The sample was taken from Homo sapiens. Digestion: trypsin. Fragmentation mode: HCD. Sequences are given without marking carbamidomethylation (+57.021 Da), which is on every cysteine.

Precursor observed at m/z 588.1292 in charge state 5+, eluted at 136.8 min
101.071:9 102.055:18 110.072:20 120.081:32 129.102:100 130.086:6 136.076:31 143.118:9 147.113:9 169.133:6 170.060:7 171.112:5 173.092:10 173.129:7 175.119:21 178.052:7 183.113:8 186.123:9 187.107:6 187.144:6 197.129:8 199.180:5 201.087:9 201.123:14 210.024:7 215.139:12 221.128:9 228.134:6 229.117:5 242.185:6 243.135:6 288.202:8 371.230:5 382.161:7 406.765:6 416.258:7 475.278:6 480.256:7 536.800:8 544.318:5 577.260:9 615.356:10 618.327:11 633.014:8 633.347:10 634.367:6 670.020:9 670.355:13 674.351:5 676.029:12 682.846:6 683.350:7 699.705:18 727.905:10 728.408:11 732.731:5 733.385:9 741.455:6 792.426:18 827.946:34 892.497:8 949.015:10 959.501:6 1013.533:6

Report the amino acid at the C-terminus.
The residue is arginine (R).

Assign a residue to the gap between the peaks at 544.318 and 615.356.
The interval measures 71.038 and matches alanine (A), residue mass 71.037.

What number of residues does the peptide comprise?
26 residues long.

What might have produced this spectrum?
1. KLKELEVAEGGKAELERLQAEAQQLR - near certain

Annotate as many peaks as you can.
827.946: y14²⁺, 175.119: y1, 102.055: E immonium, 792.426: y13²⁺, 699.705: y19³⁺, 676.029: y18³⁺, 728.408: y12²⁺+i, 949.015: y17²⁺, 727.905: y12²⁺, 633.347: b12-NH3²⁺, 615.356: y5, 101.071: Q immonium, 288.202: y2, 633.014: y17³⁺, 416.258: y3, 741.455: b6, 242.185: b2, 1013.533: y18²⁺, 371.230: b6²⁺, 544.318: y4, 732.731: y20³⁺

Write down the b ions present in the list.
b2 and b6.